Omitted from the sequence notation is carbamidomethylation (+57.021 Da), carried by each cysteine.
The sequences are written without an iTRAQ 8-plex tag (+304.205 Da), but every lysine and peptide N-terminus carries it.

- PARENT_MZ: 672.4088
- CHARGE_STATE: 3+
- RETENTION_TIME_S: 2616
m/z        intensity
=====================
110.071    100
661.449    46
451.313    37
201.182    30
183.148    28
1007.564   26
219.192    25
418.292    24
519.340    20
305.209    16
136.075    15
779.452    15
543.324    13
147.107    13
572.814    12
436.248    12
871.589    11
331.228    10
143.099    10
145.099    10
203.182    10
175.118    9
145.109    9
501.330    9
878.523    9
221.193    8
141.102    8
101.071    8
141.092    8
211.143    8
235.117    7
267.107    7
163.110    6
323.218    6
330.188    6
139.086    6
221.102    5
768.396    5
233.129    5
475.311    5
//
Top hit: ITPYVEHPIPIK - 99%
PTMs: only the fixed ones
Error: -1.5 ppm
Explained intensity: 65%
Bonds covered: 8 of 11
Neutral mass: 2014.205 Da
Explained peaks: 451.31 is y1, 661.45 is y3, 331.23 is y3^2+, 871.59 is y5, 418.29 is b1, 519.34 is b2, 779.45 is b4, 878.52 is b5, 1007.56 is b6, 572.81 is b7^2+, 501.33 is b2-18, 183.15 is int PI-28, 211.14 is int PI, 235.12 is int HP, 267.11 is int EH, 110.07 is immonium H, 136.08 is immonium Y, 305.21 is cleaved tag

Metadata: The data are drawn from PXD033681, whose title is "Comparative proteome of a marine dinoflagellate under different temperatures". Source organism: Prorocentrum donghaiense. Sample details: material: cells; medium: K medium in filtered seawater (30 psu); itraq mix: 19, 22, 25 and 28 °C, two biological replicates each. The proteins underwent trypsin digestion. These are HCD spectra acquired on Q Exactive.